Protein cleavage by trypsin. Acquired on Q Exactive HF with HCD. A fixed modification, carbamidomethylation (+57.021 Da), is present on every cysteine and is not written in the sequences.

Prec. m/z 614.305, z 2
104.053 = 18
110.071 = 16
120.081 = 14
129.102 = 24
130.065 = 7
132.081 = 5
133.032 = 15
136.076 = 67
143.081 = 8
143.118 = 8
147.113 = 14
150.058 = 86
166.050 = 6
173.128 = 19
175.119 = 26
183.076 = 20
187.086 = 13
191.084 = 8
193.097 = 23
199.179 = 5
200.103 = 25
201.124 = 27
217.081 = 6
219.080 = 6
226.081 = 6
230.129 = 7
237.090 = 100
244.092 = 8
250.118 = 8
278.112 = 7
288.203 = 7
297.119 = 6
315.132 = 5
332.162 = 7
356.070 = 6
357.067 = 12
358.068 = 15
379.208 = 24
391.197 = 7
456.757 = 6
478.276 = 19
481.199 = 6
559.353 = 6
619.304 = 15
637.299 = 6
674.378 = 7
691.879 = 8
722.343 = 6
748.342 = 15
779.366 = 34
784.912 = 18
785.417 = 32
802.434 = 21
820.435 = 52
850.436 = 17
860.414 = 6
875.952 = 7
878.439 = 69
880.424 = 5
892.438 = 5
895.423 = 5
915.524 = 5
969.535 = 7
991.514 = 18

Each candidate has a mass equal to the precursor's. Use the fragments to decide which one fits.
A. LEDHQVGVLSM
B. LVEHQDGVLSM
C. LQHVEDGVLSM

C - LQHVEDGVLSM. b and y ions that find a matching peak: 6 for A, 6 for B and 8 for C.

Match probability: 99%
Annotation:
150.06: y1
237.09: y2
379.21: b3
478.28: b4
722.34: b6
779.37: b7
878.44: b8
991.51: b9
219.08: y2-H2O
332.16: y3-H2O
860.41: b8-H2O
850.44: a8
481.20: internal-HVED
104.05: immonium M
110.07: immonium H